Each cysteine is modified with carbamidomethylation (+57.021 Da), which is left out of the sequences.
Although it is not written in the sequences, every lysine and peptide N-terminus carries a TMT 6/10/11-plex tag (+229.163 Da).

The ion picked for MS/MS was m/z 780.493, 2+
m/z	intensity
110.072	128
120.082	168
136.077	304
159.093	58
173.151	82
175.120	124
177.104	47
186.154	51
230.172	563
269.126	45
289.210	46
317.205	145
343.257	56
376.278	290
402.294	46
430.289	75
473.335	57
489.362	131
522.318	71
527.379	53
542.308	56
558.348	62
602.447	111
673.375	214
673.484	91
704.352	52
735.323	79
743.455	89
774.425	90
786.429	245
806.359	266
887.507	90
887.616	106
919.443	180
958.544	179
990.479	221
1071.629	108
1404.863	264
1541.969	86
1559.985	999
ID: SLQDTLALLK (secure)
Mods: only the fixed ones; Chemical formula: C65[13C]8H128N14[15N]2O20; Monoisotopic mass: 1558.9700 Da; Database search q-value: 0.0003; Taxon: Cupriavidus necator; Termini: one end was not made by the enzyme
Marked peaks: precursor at 1559.985; intact tag at 230.172; y1 at 376.278; b4 at 673.375; b7 at 958.544; b1 at 317.205; y2 at 489.362; y3 at 602.447; b8 at 1071.629; y6 at 887.616; y4 at 673.484; b6 at 887.507; b5 at 774.425; b2 at 430.289; b3 at 558.348; a2 at 402.294; a1 at 289.210

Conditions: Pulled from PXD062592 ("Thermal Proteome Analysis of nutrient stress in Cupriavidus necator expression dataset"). The sample analysed here came from Cupriavidus necator H16. Proteolysis was carried out with trypsin. Instrument for these spectra: Q Exactive. Processing: isotope clusters collapsed and converted to charge 1; other peaks left as measured.